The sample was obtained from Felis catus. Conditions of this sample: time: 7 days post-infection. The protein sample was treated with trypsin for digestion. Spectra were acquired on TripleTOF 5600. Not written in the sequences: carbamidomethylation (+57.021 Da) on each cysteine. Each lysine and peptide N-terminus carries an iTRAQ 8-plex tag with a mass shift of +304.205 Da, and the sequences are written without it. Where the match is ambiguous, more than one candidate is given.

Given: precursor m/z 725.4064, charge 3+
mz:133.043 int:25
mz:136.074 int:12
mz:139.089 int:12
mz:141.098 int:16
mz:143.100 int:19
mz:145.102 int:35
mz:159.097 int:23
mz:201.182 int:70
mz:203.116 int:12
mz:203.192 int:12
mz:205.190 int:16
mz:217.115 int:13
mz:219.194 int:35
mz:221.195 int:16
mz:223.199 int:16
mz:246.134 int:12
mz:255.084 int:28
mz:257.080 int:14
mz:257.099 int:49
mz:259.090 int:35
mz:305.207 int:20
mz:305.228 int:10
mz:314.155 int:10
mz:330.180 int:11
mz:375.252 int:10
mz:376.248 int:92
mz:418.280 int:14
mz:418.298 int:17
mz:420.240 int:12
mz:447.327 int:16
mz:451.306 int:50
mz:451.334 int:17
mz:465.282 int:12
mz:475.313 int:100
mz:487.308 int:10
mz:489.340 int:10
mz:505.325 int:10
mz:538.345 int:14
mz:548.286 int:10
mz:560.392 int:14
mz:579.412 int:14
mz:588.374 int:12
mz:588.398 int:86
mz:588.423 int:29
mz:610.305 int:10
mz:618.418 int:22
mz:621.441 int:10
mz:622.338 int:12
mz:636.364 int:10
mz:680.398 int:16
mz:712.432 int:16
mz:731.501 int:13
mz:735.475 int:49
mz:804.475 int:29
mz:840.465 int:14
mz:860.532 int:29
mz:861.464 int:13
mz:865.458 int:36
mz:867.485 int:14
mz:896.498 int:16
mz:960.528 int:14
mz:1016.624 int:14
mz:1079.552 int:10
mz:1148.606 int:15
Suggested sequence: LSLLEVGCGTGANFK (prob. 90%)
Modifications: only the fixed ones; Calculated monoisotopic mass: 2173.2026 Da; Error: -2.4 ppm; Protein's organism: Felis catus; Measured neutral mass: 2173.197 Da; Order not shown by the fragments: V6-G7, C8-A12, N13-K15
Annotation: 133.04 C(cam) immonium, 418.30 b1, 505.33 b2, 618.42 b3, 712.43 y3, 731.50 b4, 860.53 b5, 1016.62 b7